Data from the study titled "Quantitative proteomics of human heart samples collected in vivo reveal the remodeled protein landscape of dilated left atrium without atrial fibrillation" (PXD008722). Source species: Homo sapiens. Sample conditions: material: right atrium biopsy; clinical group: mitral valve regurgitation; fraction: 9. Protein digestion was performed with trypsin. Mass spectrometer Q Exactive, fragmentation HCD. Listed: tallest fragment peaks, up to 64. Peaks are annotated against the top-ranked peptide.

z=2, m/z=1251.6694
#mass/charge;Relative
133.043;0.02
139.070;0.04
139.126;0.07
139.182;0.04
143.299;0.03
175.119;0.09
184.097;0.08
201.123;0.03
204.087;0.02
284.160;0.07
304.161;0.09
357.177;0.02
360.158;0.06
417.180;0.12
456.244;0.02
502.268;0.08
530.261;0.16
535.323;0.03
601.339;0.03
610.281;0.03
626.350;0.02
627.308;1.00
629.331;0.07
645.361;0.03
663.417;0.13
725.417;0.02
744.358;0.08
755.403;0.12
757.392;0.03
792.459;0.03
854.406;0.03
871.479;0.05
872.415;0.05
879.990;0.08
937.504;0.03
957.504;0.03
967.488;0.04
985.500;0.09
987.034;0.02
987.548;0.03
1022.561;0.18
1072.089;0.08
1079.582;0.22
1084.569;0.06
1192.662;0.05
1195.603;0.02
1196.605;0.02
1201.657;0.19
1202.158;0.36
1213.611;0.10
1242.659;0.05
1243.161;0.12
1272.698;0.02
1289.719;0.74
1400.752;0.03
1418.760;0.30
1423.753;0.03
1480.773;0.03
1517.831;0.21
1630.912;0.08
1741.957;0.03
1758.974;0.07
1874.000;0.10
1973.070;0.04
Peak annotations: {"175.119": "y1", "304.161": "y2", "627.308": "y5", "755.403": "y6", "1022.561": "y9", "1079.582": "y10", "1192.662": "y11", "1289.719": "y12", "645.361": "y12++", "1418.760": "y13", "1517.831": "y14", "1630.912": "y15", "1758.974": "y16", "879.990": "y16++", "1874.000": "y17", "937.504": "y17++", "1072.089": "y20++", "360.158": "b2", "417.180": "b3", "530.261": "b4", "629.331": "b5", "744.358": "b6", "872.415": "b7", "985.500": "b8", "1084.569": "b9", "1213.611": "b10", "1423.753": "b12", "1480.773": "b13", "1973.070": "b18", "987.034": "b18++", "610.281": "y5-NH3", "1272.698": "y12-NH3", "1400.752": "y13-H2O", "1741.957": "y16-NH3", "871.479": "y16-NH3++", "854.406": "b7-H2O", "967.488": "b8-H2O", "1195.603": "b10-H2O", "201.123": "a1", "502.268": "a4", "601.339": "a5", "957.504": "a8", "1242.659": "p-H2O++", "1243.161": "p-NH3++", "357.177": "int. DQL", "456.244": "int. LVDQ", "535.323": "int. PLGPGL", "1196.605": "b10-H2O isotope"}
Candidate: K[+100.0160]MGLVDQLVEPLGPGLKPPEER 0.85 / anything else 0.15
Mods: succinylation on K1 | Calculated mass: 2501.3200 Da | Precursor mass error: +1.7 ppm | Matched intensity: 81% | Bonds covered: 17 of 21 | Species: Homo sapiens | Order not shown by the fragments: K1-M2, P14-L16, P19-E20